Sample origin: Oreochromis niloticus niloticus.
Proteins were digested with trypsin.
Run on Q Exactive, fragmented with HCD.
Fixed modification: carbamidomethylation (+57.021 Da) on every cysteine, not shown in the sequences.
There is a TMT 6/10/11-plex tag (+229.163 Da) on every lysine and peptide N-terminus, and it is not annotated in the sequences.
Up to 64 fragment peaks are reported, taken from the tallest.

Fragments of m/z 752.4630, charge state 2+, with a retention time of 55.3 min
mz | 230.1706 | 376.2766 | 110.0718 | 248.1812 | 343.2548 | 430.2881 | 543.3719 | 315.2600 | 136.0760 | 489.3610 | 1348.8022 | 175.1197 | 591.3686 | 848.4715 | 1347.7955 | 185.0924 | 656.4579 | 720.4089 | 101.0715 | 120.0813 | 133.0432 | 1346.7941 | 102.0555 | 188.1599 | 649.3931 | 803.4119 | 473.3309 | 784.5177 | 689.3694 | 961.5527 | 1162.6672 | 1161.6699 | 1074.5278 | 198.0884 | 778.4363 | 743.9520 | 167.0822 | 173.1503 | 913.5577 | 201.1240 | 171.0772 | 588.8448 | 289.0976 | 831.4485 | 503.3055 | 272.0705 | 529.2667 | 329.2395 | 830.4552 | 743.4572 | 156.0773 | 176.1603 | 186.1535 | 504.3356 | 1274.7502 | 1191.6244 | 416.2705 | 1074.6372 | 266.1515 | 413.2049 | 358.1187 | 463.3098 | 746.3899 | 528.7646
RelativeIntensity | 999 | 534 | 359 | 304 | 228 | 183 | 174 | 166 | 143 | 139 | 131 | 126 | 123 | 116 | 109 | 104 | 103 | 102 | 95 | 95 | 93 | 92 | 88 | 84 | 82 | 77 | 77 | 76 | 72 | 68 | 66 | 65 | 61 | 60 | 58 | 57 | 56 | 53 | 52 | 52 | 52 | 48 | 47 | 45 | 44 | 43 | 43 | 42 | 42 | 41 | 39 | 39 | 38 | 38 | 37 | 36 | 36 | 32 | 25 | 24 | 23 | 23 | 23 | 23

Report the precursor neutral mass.
It is 1502.911 Da, since (m/z − 1.00728) × 2 gives that value.

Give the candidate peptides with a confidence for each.
LSLIQESQK (firm, 99%)

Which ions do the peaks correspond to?
ion	m/z
immonium Q	101.0715
immonium E	102.0555
whole tag	230.1706
a1	315.2600
b1	343.2548
y1	376.2766
b2	430.2881
y2	504.3356
b3	543.3719
y3	591.3686
b4	656.4579
y4	720.4089
precursor-H2O++	743.4572
precursor-NH3++	743.9520
b5	784.5177
y5-H2O	830.4552
y5-NH3	831.4485
y5	848.4715
b6	913.5577
y6	961.5527
y7	1074.6372
y8	1161.6699
y8 isotope	1162.6672

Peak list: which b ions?
b1, b2, b3, b4, b5 and b6.

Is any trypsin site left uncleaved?
No site was missed.

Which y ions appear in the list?
y1, y2, y3, y4, y5, y6, y7 and y8.

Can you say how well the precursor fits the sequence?
The m/z should be 752.4610 in theory, so the error is +2.7 ppm.